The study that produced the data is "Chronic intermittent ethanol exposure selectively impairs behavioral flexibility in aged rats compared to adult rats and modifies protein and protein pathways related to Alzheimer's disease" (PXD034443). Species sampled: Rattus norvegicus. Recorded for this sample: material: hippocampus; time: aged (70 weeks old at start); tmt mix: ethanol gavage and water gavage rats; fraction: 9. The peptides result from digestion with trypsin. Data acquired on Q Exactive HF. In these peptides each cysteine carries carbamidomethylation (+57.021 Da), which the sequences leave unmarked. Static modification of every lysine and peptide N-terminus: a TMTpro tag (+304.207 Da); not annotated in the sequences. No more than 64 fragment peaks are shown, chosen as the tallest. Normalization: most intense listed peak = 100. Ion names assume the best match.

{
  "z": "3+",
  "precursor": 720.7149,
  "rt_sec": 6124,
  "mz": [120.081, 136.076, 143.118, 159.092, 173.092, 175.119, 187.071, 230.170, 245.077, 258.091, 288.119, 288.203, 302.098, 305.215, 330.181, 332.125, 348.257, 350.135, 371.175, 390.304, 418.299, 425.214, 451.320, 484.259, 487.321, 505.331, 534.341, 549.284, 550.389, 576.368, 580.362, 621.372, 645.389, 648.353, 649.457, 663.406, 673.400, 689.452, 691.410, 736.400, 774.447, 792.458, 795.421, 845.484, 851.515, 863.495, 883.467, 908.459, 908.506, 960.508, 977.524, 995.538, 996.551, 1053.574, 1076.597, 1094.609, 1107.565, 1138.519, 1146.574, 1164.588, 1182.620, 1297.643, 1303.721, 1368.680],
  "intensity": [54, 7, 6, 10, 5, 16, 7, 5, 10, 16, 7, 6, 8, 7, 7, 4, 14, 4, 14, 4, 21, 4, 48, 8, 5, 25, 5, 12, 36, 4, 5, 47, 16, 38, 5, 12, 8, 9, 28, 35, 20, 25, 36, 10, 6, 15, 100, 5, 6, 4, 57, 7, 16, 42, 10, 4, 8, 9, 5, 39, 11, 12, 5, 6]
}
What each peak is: immonium F = 120.081, immonium W = 159.092, TA internal = 173.092, y1 = 175.119, AD internal = 187.071, DE internal = 245.077, TAD internal = 288.119, y2 = 288.203, DEG internal = 302.098, tag ion = 305.215, FDS-H2O internal = 332.125, FDS internal = 350.135, a1 = 390.304, b1 = 418.299, b2-H2O = 487.321, b2 = 505.331, y4 = 534.341, y5 = 621.372, b3-H2O = 673.400, b3 = 691.410, y6 = 736.400, b4-H2O = 774.447, b4 = 792.458, b5-H2O = 845.484, b5 = 863.495, y7 = 883.467, b6-H2O = 960.508, y8 = 996.551, y9 = 1053.574, b7 = 1107.565, b8-H2O = 1146.574, b8 = 1164.588, y10 = 1182.620, y11 = 1297.643, y12 = 1368.680
Shortlist:
- LSWTADEGIFDSFVIR 0.99
Mods: only the fixed ones; Calculated mass: 2159.1224 Da; Precursor error: +0.2 ppm; Bonds covered: 14 of 15; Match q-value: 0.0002